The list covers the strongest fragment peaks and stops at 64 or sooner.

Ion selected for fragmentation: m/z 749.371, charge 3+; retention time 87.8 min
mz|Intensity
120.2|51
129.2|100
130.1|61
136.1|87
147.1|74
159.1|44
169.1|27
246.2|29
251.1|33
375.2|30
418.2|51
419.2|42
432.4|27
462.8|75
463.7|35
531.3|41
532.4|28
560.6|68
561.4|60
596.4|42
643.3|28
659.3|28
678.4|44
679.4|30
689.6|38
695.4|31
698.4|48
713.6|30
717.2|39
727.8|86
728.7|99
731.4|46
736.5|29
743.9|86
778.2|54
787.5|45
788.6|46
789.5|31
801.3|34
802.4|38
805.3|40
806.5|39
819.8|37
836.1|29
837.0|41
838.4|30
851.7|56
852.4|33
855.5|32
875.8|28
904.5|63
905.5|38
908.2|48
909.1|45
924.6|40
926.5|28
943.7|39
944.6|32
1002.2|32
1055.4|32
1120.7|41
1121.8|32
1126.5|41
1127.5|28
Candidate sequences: {"KDMQEM(+15.99)FEAPVHLELWVK": 0.75, "KDM(+15.99)QEMFEAPVHLELWVK": 0.20}
Neutral mass: 2245.091 Da
Peak identities for the leading candidate:
147.1: y1
246.2: y2
432.4: y3
787.5: y6
924.6: y7
1120.7: y9
596.4: y10 2+
1002.2: y16 2+
375.2: b3
926.5: b7
1055.4: b8
1126.5: b9
851.7: b14 2+
908.2: b15 2+
120.2: F immonium
159.1: W immonium
1121.8: y9 isotope
1127.5: b9 isotope

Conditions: Digestion: trypsin. MS instrument: Orbitrap Fusion | fragmentation: HCD. Fragments were measured at unit resolution, so match them within 0.5 m/z.